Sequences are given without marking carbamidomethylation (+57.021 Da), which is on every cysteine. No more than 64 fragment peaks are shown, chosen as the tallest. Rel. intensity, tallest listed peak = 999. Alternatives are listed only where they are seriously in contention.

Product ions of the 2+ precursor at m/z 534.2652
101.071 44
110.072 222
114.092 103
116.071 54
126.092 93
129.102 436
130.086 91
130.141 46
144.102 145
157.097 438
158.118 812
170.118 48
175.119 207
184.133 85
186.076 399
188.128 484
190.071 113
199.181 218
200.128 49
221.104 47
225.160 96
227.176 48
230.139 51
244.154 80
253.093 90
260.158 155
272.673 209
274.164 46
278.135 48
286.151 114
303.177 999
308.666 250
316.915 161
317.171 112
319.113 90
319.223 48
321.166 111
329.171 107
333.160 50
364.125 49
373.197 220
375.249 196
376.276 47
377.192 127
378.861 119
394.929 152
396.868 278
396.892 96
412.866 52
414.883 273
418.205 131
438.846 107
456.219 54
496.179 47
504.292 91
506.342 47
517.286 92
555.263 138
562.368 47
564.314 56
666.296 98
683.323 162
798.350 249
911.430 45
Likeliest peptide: (+43.01)-LLDQHDQR
Estimated confidence: confident
Modifications: carbamylation on the N-terminus
Chemical formula: C43H70N16O16
Calculated monoisotopic mass: 1066.5156 Da
Bonds covered: 7 of 7
Protein: Transcription initiation factor IIE subunit beta (GTF2E2, P29084)
Taxon: Homo sapiens
Neutral mass: 1066.516 Da
Interpreted peaks: 175.119 y1, 303.177 y2, 418.205 y3, 555.263 y4, 278.135 y4++, 683.323 y5, 798.350 y6, 911.430 y7, 456.219 y7++, 157.097 b1, 286.151 y2-NH3, 666.296 y5-NH3, 333.160 y5-H2O++, 129.102 a1, 496.179 internal DQHD, 101.071 imm Q, 110.072 imm H

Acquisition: Sampled organism(s): Homo sapiens. Human lung cancer cell line U1810 was transfected with a miR-372-3p mimic (AAGUGC seed motif) or a control siRNA, in biological triplicate. Proteome changes were measured by TMT-10plex labelling with HiRIEF fractionation to find targets of AAGUGC-microRNAs. Sample conditions: strain: U1810; material: lung cancer cell line cells; time: 32 h after transfection; method: TMT-10plex, HiRIEF, Q Exactive. For digestion, trypsin was used. Fragmentation = HCD.